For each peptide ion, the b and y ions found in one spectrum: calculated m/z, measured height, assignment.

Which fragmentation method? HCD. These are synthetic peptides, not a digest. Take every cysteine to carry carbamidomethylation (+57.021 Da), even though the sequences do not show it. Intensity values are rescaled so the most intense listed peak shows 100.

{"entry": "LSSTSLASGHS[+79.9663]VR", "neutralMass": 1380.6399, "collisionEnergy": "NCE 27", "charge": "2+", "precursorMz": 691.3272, "peak_list": [[1181.531, 14, "y11"], [1094.499, 11, "y10"], [993.451, 30, "y9"], [941.469, 10, "b10"], [906.419, 31, "y8"], [793.335, 100, "y7"], [722.298, 66, "y6"], [660.356, 12, "b7"], [635.266, 59, "y5"], [634.785, 43, "y12^2"], [591.269, 62, "y11^2"], [547.753, 36, "y10^2"], [497.229, 13, "y9^2"], [476.235, 13, "b5"], [441.186, 8, "y3"], [389.203, 14, "b4"], [274.187, 36, "y2"], [201.123, 21, "b2"], [175.119, 29, "y1"]]}

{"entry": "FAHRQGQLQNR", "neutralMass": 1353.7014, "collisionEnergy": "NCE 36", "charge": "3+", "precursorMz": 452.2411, "peak_list": [[843.443, 18, "y7"], [825.411, 10, "b7"], [715.385, 15, "y6"], [697.353, 7, "b6"], [658.363, 7, "y5"], [604.324, 68, "y10^2"], [568.805, 100, "y9^2"], [530.305, 37, "y4"], [500.276, 46, "y8^2"], [417.220, 40, "y3"], [289.162, 15, "y2"], [219.113, 10, "b2"], [175.119, 36, "y1"]]}

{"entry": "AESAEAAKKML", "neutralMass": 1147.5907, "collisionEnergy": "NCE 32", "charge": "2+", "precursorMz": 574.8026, "peak_list": [[1017.503, 6, "b10"], [948.518, 71, "y9"], [886.463, 29, "b9"], [861.486, 24, "y8"], [790.449, 40, "y7"], [661.407, 40, "y6"], [630.273, 7, "b7"], [590.369, 27, "y5"], [559.236, 9, "b6"], [539.284, 23, "y10^2"], [519.332, 22, "y4"], [509.255, 20, "b10^2"], [488.199, 6, "b5"], [474.763, 69, "y9^2"], [431.247, 15, "y8^2"], [395.728, 8, "y7^2"], [391.237, 25, "y3"], [359.156, 17, "b4"], [288.119, 37, "b3"], [263.142, 27, "y2"], [201.087, 100, "b2"], [132.102, 11, "y1"]]}

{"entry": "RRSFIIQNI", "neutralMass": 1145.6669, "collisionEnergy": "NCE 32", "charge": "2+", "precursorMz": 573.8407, "peak_list": [[990.573, 5, "y8"], [901.537, 15, "b7"], [773.478, 22, "b6"], [660.394, 14, "b5"], [547.310, 6, "b4"], [508.293, 100, "b8^2"], [487.287, 4, "y4"], [451.272, 98, "b7^2"], [387.243, 38, "b6^2"], [374.203, 16, "y3"], [330.701, 18, "b5^2"], [313.210, 8, "b2"], [274.159, 7, "b4^2"], [246.145, 40, "y2"], [132.102, 26, "y1"]]}

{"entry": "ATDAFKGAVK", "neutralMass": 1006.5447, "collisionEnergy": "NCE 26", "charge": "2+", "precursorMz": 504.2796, "peak_list": [[936.515, 6, "y9"], [861.446, 28, "b9"], [835.467, 96, "y8"], [762.378, 18, "b8"], [720.440, 36, "y7"], [691.341, 3, "b7"], [649.403, 43, "y6"], [634.320, 2, "b6"], [506.225, 12, "b5"], [502.335, 26, "y5"], [468.761, 100, "y9^2"], [418.237, 74, "y8^2"], [381.693, 2, "b8^2"], [374.240, 23, "y4"], [360.724, 16, "y7^2"], [359.156, 19, "b4"], [317.218, 2, "y3"], [288.119, 25, "b3"], [246.181, 9, "y2"], [173.092, 46, "b2"], [147.113, 43, "y1"]]}

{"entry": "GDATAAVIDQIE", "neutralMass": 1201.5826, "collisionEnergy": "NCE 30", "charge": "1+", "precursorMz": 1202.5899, "peak_list": [[942.453, 11, "b10"], [814.394, 10, "b9"], [699.367, 26, "b8"], [586.283, 99, "b7"], [487.215, 100, "b6"], [416.178, 25, "b5"], [345.140, 12, "b4"], [261.145, 9, "y2"], [244.093, 26, "b3"], [148.060, 8, "y1"]]}

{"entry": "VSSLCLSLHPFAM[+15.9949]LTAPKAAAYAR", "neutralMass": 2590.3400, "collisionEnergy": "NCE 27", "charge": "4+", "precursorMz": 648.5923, "peak_list": [[1103.069, 3, "y20^2"], [1023.054, 5, "y19^2"], [1019.563, 4, "y10"], [997.514, 1, "b9"], [966.512, 10, "y18^2"], [922.996, 4, "y17^2"], [918.516, 3, "y9"], [866.454, 18, "y16^2"], [847.478, 18, "y8"], [831.431, 78, "y23^3"], [806.417, 3, "b23^3"], [802.420, 100, "y22^3"], [797.924, 55, "y15^2"], [773.410, 31, "y21^3"], [750.426, 4, "y7"], [749.398, 5, "y14^2"], [735.715, 78, "y20^3"], [682.372, 31, "y19^3"], [675.864, 3, "y13^2"], [644.677, 18, "y18^3"], [640.345, 5, "y12^2"], [622.331, 9, "y6"], [615.666, 1, "y17^3"], [577.971, 8, "y16^3"], [566.827, 1, "y11^2"], [551.294, 4, "y5"], [532.285, 14, "y15^3"], [510.285, 4, "y10^2"], [480.257, 1, "y4"], [459.761, 5, "y9^2"], [424.243, 18, "y8^2"], [387.224, 1, "b4"], [274.140, 5, "b3"], [187.108, 41, "b2"], [175.119, 4, "y1"]]}

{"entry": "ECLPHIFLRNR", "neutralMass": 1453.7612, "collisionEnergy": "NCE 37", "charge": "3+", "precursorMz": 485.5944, "peak_list": [[955.558, 1, "y7"], [818.500, 6, "y6"], [705.415, 8, "y5"], [583.351, 14, "y9^2"], [558.347, 2, "y4"], [526.809, 100, "y8^2"], [478.283, 44, "y7^2"], [445.263, 1, "y3"], [409.753, 19, "y6^2"], [353.211, 6, "y5^2"], [290.081, 14, "b2"], [289.162, 4, "y2"], [175.119, 11, "y1"]]}